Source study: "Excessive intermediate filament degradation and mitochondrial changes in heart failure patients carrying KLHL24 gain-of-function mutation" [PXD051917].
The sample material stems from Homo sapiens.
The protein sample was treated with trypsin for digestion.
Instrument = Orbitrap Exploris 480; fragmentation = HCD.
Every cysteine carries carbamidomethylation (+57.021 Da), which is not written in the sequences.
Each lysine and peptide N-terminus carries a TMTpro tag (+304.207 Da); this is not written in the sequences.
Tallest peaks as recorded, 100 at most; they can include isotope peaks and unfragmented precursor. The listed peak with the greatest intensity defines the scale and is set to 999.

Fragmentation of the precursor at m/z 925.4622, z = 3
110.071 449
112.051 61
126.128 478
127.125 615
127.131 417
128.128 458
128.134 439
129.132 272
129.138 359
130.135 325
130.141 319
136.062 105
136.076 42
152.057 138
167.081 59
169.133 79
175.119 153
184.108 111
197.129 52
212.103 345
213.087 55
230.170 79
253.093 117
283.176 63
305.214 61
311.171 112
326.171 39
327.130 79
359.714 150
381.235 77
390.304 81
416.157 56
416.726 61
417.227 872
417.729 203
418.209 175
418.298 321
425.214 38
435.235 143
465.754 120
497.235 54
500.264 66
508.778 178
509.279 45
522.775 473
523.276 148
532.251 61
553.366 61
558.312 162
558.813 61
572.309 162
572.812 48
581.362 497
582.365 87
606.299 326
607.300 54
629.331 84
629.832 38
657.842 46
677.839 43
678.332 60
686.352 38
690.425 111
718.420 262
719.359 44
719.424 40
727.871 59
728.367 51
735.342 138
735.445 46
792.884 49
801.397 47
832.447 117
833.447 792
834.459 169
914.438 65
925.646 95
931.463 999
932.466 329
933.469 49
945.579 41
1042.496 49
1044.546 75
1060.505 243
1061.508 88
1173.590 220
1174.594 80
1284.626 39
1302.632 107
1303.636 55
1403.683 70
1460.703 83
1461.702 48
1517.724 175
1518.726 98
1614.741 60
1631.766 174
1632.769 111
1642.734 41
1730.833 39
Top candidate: LYHDPNVNGGTELEPVEGNPYR
Certainty: confident, 99%
Protein match: Nuclear pore complex protein Nup107 (NUP107, P57740)
Species: Homo sapiens
Neutral mass: 2773.365 Da
Order taken from the database: P15-V16, G18-N19, P20-Y21
Peaks accounted for: imm. H 110.071; tag reporter 126.128; tag reporter 127.125; tag reporter 127.131; tag reporter 128.128; tag reporter 128.134; tag reporter 129.132; tag reporter 129.138; tag reporter 130.135; tag reporter 130.141; imm. Y 136.076; internal PV-CO 169.133; y(1)+ 175.119; internal PN-CO 184.108; internal PV 197.129; internal PN 212.103; internal DP 213.087; internal HD 253.093; whole tag 305.214; internal PNV 311.171; internal EPV 326.171; internal DPN 327.130; b(3)++ 359.714; a(1)+ 390.304; internal YHD 416.157; b(4)++ 417.227; b(4)++ 13C 417.729; y(3)-NH3+ 418.209; b(1)+ 418.298; internal PNVN 425.214; y(3)+ 435.235; b(5)++ 465.754; internal PVEGN 497.235; b(6)++ 522.775; b(6)++ 13C 523.276; y(4)-NH3+ 532.251; a(2)+ 553.366; b(7)++ 572.309; b(7)++ 13C 572.812; b(2)+ 581.362; b(2)+ 13C 582.365; y(5)+ 606.299; y(5)+ 13C 607.300; b(8)++ 629.331; b(8)++ 13C 629.832; b(9)++ 657.842; b(10)-NH3++ 677.839; b(10)++ 686.352; a(3)+ 690.425; b(3)+ 718.420; b(3)+ 13C 719.424; b(11)-H2O++ 727.871; b(11)-H2O++ 13C 728.367; y(6)+ 735.342; b(12)-NH3++ 792.884; b(12)++ 801.397; b(4)+ 833.447; y(8)-NH3+ 914.438; y(8)+ 931.463; y(8)+ 13C 932.466; y(8)+ 13C2 933.469; y(9)-H2O+ 1042.496; b(6)+ 1044.546; y(9)+ 1060.505; y(9)+ 13C 1061.508; y(10)+ 1173.590; y(10)+ 13C 1174.594; y(11)-H2O+ 1284.626; y(11)+ 1302.632; y(11)+ 13C 1303.636; y(12)+ 1403.683; y(13)+ 1460.703; y(13)+ 13C 1461.702; y(14)+ 1517.724; y(14)+ 13C 1518.726; y(15)-NH3+ 1614.741; y(15)+ 1631.766; y(15)+ 13C 1632.769; y(16)+ 1730.833